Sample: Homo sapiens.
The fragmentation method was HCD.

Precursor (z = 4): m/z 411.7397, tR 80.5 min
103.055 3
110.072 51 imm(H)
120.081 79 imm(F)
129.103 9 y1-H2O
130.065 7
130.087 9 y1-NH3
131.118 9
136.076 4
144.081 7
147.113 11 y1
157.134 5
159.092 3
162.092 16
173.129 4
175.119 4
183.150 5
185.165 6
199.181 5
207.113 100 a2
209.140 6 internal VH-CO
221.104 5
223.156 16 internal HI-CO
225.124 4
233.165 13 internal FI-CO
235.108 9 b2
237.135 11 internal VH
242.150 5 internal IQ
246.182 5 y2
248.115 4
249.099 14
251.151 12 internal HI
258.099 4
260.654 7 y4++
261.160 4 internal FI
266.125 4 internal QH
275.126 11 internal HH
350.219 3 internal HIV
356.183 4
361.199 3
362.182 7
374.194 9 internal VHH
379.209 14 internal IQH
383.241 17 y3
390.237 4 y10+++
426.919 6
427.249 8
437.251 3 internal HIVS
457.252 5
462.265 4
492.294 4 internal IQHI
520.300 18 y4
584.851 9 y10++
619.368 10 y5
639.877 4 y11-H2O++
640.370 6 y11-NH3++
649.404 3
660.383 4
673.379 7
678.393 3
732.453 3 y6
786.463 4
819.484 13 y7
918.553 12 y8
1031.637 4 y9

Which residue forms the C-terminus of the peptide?
Lysine, written K.

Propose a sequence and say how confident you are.
SFIQHIVSLVHHVK
Est. probability: 0.99

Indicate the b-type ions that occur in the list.
b2.